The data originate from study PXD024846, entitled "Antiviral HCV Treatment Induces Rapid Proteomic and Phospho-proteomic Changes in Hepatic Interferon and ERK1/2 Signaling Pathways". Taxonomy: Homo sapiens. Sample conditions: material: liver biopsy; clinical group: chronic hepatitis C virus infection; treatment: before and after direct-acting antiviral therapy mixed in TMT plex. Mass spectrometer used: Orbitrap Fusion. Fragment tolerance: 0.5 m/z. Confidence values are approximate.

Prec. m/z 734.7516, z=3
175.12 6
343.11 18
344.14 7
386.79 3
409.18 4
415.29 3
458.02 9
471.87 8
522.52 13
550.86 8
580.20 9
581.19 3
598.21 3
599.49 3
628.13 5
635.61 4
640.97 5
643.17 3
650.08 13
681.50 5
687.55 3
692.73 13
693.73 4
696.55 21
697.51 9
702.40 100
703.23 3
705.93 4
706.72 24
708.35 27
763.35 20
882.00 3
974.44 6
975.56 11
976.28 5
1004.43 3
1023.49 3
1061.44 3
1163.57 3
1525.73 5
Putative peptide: [TMT6plex]-K[TMT6plex]GQGLTGPTLLPGT[Phospho]PAR
Posterior probability: 0.60
Could also be: [TMT6plex]-K[TMT6plex]GQGLTGPT[Phospho]LLPGTPAR - 0.40
These differ only in where the modification sits.
Protein: Peroxisomal bifunctional enzyme (EHHADH, Q08426); Residues: 535-551; Measured neutral mass: 2201.233 Da
Fragment ions for the leading candidate:
  175.12 y1
  343.11 y3
  386.79 b3 2+
  415.29 b4 2+
  471.87 b5 2+
  522.52 b6 2+
  550.86 b7 2+
  580.20 y11 2+ or y6-H3PO4
  599.49 b8 2+
  640.97 b9-H2O 2+
  650.08 b9 2+
  687.55 y13 2+
  702.40 prec-H3PO4 3+
  706.72 b10 2+
  763.35 b11 2+
  882.00 b14-H3PO4 2+